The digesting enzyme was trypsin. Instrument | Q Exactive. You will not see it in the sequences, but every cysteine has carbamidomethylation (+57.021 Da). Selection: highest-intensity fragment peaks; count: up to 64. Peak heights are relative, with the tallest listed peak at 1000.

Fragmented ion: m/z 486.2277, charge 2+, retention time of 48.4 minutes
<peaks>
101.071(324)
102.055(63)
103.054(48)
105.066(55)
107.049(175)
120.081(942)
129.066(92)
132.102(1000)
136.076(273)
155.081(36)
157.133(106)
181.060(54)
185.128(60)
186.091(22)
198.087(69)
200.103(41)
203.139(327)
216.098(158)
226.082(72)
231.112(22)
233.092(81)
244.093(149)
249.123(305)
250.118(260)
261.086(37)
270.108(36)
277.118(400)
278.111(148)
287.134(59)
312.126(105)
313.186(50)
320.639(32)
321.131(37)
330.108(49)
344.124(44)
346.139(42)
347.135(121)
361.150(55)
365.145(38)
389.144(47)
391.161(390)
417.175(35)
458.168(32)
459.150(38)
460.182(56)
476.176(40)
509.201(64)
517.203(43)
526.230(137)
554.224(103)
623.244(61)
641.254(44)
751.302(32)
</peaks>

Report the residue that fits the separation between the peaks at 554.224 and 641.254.
The spacing comes out at 87.030. That corresponds to serine (S), residue mass 87.032.

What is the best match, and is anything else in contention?
- FENYSQAL [0.99]

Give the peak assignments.
132.102 (y1) | 120.081 (immonium F) | 277.118 (b2) | 391.161 (b3) | 203.139 (y2) | 101.071 (immonium Q) | 249.123 (a2) | 136.076 (immonium Y) | 250.118 (internal NY-CO) | 216.098 (internal SQ) | 244.093 (internal EN) | 278.111 (internal NY) | 526.230 (a4) | 347.135 (internal NYS-H2O) | 554.224 (b4) | 226.082 (internal EN-H2O) | 198.087 (internal SQ-H2O) | 102.055 (immonium E) | 623.244 (b5-H2O) | 185.128 (y2-H2O) | 287.134 (internal SQA) | 313.186 (y3-H2O) | 641.254 (b5) | 200.103 (internal QA) | 365.145 (internal NYS) | 751.302 (b6-H2O)

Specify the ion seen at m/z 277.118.
m/z 277.118 is assigned as b2, that is, the first 2 residues (FE), charge 1+.

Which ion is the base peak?
m/z 132.102 is identified as y1, representing the last residue (L), charge 1+.

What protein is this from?
Photosystem I reaction center subunit III (psaF, P31083, Synechococcus sp.), residues 53 to 60.